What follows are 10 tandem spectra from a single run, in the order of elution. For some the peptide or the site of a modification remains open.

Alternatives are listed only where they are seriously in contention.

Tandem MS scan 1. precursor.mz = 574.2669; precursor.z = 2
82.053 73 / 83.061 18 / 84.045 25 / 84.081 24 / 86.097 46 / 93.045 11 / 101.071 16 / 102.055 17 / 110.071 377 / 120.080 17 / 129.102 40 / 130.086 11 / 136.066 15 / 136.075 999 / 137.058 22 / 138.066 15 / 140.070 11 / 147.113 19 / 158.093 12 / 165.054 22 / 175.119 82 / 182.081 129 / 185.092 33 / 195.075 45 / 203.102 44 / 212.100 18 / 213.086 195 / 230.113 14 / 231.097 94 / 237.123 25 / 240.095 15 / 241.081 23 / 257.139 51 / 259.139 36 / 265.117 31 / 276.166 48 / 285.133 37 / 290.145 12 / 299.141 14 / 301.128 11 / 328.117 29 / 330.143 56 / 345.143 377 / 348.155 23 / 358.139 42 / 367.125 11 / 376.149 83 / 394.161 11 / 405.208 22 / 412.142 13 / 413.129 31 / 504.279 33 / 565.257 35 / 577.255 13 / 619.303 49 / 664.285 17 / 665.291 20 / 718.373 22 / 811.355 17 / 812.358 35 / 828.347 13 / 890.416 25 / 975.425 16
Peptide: QEGDVDTLDR, 90%
Chemical formula: C45H74N14O21
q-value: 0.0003
Cleavage: one end was not made by the enzyme
Fragment matches:
84.05: imm(E-H2O)
86.10: imm(L/I)
101.07: a1
102.06: imm(E)
158.09: y1-NH3
175.12: y1
230.11: a2
240.10: b2-H2O
241.08: b2-NH3
290.15: y2
412.14: b4-H2O
413.13: b4-NH3
504.28: y4
565.26: prec-H2O^2
619.30: y5
718.37: y6
890.42: y8

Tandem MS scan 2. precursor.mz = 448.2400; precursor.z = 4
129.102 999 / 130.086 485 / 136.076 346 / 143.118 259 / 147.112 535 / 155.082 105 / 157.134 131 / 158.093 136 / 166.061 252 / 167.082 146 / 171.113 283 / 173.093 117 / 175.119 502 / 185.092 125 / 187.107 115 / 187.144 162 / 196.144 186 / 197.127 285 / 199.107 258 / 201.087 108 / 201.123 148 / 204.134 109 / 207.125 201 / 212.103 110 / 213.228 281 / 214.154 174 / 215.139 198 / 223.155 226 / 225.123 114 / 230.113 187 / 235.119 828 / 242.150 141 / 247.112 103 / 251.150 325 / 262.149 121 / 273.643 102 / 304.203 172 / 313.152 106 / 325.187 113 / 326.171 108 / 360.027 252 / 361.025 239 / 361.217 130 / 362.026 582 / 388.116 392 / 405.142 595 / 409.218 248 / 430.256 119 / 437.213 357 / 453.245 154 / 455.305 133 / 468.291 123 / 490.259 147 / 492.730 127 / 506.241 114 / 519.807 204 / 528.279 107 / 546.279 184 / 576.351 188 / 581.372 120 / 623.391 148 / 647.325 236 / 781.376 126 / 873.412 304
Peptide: KC(cm)DPHIGLLHR(me2)GTEK, 35%
Fragment matches:
129.10: y1-H2O
130.09: y1-NH3
147.11: y1
388.12: b3-NH3
405.14: b3
430.26: y11^3
519.81: y9^2
576.35: y10^2

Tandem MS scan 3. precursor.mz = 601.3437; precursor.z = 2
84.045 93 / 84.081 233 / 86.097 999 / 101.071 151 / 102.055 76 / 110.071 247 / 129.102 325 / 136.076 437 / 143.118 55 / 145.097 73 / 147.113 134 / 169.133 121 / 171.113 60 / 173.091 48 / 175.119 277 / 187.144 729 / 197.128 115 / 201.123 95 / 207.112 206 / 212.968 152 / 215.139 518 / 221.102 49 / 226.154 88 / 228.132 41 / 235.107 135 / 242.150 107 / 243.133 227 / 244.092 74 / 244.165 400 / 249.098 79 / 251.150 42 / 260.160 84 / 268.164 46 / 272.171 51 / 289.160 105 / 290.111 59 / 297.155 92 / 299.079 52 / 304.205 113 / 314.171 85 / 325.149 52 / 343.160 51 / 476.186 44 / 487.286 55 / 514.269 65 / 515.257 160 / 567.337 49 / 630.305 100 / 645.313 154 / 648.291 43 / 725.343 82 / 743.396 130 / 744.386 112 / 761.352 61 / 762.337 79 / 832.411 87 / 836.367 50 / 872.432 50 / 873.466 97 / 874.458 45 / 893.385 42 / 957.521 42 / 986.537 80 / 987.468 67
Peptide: TIISDKEAVPK as its M+1 isotope, 55%
Fragment matches:
84.05: imm(E-H2O)
84.08: imm(K-NH3)
86.10: imm(L/I)
102.06: imm(E)
129.10: y1-H2O
147.11: y1
187.14: a2
197.13: b2-H2O
215.14: b2
226.15: y2-H2O
244.17: y2
268.16: internal-AVP
873.47: y8
957.52: b9

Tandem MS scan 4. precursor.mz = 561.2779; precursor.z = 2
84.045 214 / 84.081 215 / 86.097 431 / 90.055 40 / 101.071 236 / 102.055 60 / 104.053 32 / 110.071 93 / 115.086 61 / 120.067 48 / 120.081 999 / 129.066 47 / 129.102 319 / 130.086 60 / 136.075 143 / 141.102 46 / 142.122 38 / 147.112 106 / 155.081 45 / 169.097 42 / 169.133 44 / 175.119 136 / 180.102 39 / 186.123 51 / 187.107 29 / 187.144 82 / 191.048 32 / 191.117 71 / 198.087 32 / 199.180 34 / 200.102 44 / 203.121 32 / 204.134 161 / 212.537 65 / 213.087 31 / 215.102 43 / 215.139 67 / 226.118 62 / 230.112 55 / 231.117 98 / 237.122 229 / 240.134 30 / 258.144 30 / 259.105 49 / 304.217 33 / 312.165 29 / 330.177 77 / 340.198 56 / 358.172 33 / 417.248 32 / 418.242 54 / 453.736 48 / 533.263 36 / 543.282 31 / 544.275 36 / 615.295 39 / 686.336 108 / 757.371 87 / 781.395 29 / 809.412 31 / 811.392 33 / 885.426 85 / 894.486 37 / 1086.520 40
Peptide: KEIEDAAQFA, 85%
Chemical formula: C49H76N12O18
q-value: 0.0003
Cleavage: one end was not made by the enzyme
Fragment matches:
84.05: imm(E-H2O)
84.08: imm(K-NH3)
86.10: imm(L/I)
90.06: y1
101.07: imm(Q)
102.06: imm(E)
120.08: imm(F)
237.12: y2
240.13: b2-H2O
258.14: b2
615.30: b5
686.34: b6
757.37: b7
885.43: b8

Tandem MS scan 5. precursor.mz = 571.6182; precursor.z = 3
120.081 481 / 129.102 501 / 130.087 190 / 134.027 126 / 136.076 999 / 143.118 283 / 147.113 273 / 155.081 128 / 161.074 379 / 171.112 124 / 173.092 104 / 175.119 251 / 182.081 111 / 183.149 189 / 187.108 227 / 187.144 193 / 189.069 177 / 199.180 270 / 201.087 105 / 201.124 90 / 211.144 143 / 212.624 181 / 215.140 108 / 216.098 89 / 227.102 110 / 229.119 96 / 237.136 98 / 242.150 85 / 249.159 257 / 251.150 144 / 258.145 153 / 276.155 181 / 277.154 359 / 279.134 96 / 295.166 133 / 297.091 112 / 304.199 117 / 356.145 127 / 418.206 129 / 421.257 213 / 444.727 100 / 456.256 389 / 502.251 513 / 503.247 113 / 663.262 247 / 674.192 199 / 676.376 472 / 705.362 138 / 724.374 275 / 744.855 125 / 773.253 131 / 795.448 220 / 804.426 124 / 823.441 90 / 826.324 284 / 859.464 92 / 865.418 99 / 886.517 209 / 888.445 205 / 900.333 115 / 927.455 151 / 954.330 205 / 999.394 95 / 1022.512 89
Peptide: AVLHPTGPLYC(cm)PEEK as its M+1 isotope, 99%
Chemical formula: C77H118N18O24S
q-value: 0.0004
Fragment matches:
129.10: y1-H2O
130.09: y1-NH3
136.08: imm(Y)
143.12: a2
147.11: y1
171.11: b2
258.15: y2-H2O
276.16: y2
356.15: internal-PEE
421.26: b4
502.25: y4
663.26: y5
676.38: b7
826.32: y6
886.52: b9

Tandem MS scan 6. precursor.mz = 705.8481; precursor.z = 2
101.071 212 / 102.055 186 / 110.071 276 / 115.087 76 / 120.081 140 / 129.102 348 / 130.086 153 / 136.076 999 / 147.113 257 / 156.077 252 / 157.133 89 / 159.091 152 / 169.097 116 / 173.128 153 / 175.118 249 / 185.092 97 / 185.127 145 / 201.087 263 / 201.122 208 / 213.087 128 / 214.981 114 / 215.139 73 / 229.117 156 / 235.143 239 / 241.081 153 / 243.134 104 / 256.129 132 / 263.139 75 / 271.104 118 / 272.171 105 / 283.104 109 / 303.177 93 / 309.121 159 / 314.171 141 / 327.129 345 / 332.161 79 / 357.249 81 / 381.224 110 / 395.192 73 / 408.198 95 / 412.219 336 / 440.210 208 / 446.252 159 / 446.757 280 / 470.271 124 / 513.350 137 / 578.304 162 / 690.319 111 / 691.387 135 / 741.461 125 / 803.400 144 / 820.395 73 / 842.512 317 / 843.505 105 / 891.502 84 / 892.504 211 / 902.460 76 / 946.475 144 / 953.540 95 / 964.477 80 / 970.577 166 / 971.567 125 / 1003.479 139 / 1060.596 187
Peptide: NHGVVALGDTVEEA, 75%
Fragment matches:
102.06: imm(E)
110.07: imm(H)
201.09: y2-H2O
408.20: b4
578.30: b6
691.39: b7
946.48: b10-H2O
964.48: b10

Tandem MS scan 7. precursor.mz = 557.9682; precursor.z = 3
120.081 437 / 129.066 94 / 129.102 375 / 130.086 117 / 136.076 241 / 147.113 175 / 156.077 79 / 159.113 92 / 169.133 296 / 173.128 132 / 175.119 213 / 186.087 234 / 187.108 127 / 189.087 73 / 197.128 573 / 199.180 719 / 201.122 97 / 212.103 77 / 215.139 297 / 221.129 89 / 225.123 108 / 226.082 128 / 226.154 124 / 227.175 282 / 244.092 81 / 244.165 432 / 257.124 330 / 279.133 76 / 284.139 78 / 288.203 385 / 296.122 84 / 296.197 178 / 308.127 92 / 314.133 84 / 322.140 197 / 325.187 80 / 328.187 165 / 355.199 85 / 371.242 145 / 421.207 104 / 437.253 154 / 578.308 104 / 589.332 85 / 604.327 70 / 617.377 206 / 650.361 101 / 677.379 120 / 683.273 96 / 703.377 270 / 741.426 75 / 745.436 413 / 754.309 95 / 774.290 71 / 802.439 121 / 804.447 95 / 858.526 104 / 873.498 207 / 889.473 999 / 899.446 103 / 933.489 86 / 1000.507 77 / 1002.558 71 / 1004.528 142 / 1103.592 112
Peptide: EIEPVVAETVEEAKK as its M+1 isotope, 90%
Chemical formula: C73H123N17O27
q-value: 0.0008
Protein's organism: Callithrix jacchus
Fragment matches:
129.10: y1-H2O
130.09: y1-NH3
147.11: y1
215.14: a2
225.12: b2-H2O
604.33: y5
650.36: y12^2
804.45: y7
933.49: y8
1004.53: y9
1103.59: y10

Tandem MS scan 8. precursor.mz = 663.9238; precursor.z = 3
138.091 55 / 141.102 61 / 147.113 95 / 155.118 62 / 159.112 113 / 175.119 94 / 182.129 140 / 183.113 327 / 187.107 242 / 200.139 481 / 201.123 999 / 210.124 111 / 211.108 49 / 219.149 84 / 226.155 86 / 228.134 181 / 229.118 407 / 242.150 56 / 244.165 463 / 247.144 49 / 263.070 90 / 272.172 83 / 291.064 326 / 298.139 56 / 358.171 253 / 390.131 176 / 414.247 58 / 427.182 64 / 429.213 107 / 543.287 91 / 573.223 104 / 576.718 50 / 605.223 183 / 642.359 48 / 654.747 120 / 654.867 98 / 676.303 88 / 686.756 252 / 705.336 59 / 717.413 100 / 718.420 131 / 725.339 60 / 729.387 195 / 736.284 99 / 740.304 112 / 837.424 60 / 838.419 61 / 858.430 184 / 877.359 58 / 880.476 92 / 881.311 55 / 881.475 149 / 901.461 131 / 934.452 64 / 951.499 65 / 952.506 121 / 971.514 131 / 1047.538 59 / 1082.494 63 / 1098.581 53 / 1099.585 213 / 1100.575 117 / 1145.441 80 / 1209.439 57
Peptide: DLC(cm)EVYGGGC(cm)HGC(cm)LM(ox)SR, 99%
Chemical formula: C78H120N22O31S4
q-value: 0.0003
Protein's organism: Callithrix jacchus
Cleavage: one end was not made by the enzyme
Fragment matches:
175.12: y1
201.12: a2
211.11: b2-H2O
229.12: b2
390.13: b3
573.22: y11-CH4SO^2
576.72: y10^2
605.22: y11^2
676.30: y6-CH4SO
686.76: y12^2
736.28: y13^2
740.30: y6
877.36: y7
881.31: y15^2
1145.44: y11-CH4SO
1209.44: y11

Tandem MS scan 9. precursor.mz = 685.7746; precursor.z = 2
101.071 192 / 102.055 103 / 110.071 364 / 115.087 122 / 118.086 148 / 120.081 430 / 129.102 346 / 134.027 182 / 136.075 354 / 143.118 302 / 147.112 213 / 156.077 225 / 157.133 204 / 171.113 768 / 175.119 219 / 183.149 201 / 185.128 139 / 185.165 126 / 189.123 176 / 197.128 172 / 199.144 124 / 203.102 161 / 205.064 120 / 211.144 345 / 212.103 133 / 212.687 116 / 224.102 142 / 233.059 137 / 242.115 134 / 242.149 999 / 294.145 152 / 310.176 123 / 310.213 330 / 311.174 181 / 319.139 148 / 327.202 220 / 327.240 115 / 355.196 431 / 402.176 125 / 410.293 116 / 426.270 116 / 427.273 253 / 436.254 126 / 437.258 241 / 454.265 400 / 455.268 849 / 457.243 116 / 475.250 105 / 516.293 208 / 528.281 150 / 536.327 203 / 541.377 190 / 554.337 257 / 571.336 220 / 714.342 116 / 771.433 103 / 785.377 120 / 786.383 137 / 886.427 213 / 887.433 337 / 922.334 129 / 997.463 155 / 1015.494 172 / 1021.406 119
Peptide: TYHPDC(cm)FVC(cm)AV, 80%
Fragment matches:
110.07: imm(H)
118.09: y1
120.08: imm(F)
136.08: imm(Y)
171.11: y2-H2O
189.12: y2
402.18: b3
922.33: b7
1021.41: b8

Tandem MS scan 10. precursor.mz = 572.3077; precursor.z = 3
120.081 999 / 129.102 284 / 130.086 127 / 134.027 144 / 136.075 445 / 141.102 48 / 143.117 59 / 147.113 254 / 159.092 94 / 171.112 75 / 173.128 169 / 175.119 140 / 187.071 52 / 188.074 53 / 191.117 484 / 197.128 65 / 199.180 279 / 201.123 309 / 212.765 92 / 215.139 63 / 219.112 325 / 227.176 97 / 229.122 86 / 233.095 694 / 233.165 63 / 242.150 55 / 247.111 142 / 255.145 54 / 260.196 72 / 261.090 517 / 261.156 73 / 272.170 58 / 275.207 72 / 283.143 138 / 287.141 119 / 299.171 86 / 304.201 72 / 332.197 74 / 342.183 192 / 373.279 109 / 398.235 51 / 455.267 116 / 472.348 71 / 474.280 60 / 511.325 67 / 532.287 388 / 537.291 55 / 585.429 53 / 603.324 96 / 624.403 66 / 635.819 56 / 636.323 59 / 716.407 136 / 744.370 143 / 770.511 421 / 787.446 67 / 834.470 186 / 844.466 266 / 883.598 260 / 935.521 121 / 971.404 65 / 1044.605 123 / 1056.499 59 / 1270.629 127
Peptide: AFLIN(deam)GYTSMDLLKK, 65%
Fragment matches:
120.08: imm(F)
129.10: y1-H2O
130.09: y1-NH3
136.08: imm(Y)
147.11: y1
191.12: a2
219.11: b2
275.21: y2
304.20: a3
332.20: b3
635.82: y11^2
636.32: y11^2 iso1
834.47: y7
935.52: y8
1270.63: y11

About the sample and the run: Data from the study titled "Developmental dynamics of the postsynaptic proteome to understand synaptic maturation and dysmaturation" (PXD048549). Organisms in this study: Callithrix jacchus and Mus musculus. The sample: health: normal; time: adult; extract: postsynaptic density fraction. Digestion protease: trypsin. Spectra were acquired by HCD fragmentation; the instrument was Q Exactive HF-X.